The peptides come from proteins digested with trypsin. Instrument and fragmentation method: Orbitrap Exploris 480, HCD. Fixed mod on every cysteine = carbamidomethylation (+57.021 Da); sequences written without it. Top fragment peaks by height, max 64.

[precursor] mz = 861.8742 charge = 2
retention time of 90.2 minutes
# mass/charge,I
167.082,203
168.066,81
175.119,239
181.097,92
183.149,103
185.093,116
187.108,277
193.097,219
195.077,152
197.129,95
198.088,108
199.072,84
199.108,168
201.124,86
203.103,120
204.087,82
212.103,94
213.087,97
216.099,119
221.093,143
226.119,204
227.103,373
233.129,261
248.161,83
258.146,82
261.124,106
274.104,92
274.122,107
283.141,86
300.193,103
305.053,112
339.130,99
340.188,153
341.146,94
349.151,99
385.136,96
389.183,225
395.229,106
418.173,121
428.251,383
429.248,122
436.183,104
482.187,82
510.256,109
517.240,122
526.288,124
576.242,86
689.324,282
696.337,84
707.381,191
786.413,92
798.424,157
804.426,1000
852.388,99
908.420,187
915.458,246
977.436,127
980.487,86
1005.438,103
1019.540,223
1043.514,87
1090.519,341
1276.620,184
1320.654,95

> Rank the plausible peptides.
GYQSVIS[Phospho]PDWDFTK
Confidence in the match: 0.99

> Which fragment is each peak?
y2 at 248.161; y3 at 395.229; y4 at 510.256; y5 at 696.337; y7 at 908.420; b2 at 221.093; b3 at 349.151; b4 at 436.183; y8-H3PO4 at 977.436; y9-H3PO4 at 1090.519; y11-H3PO4 at 1276.620; b4-H2O at 418.173; b5-H2O at 517.240; a2 at 193.097; int. SVI at 300.193; int. QSVI at 428.251